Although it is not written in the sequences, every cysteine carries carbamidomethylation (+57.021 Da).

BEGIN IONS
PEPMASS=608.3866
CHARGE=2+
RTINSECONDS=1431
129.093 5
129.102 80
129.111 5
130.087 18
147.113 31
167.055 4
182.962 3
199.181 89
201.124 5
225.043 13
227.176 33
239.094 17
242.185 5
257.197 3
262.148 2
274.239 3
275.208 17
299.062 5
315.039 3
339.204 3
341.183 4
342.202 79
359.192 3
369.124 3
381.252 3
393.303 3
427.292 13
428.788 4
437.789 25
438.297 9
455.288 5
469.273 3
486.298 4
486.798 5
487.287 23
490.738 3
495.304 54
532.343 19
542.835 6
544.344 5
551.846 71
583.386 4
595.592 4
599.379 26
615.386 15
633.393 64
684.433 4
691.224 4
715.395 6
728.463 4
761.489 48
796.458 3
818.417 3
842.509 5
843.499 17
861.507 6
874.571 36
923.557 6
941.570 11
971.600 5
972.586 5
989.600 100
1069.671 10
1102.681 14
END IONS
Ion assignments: {"147.11": "y1", "275.21": "y2", "532.34": "y5", "633.39": "y6", "761.49": "y7", "381.25": "y7++", "874.57": "y8", "437.79": "y8++", "989.60": "y9", "495.30": "y9++", "1102.68": "y10", "551.85": "y10++", "227.18": "b2", "342.20": "b3", "455.29": "b4", "583.39": "b5", "684.43": "b6", "842.51": "b8", "941.57": "b9", "1069.67": "b10", "129.10": "y1-H2O", "130.09": "y1-NH3", "257.20": "y2-H2O", "615.39": "y6-H2O", "428.79": "y8-H2O++", "971.60": "y9-H2O", "972.59": "y9-NH3", "486.30": "y9-H2O++", "486.80": "y9-NH3++", "542.84": "y10-H2O++", "923.56": "b9-H2O", "199.18": "a2", "427.29": "a4", "599.38": "precursor-H2O++", "201.12": "TV internal", "242.19": "LK internal", "359.19": "TGTV internal"}
What it could be:
1. ILDLKTGTVKK [99%]
Modified residues: none
Elemental formula: C55H102N14O16
Calculated monoisotopic mass: 1214.7598 Da
Precursor mass error: -1.0 ppm
Intensity explained: 85%
Backbone bonds with an ion: 9 of 10
Precursor neutral mass: 1214.759 Da
Order not shown by the fragments: G7-T8

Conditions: Species: Homo sapiens. Enzymatic digestion was performed using trypsin. Fragmentation: HCD.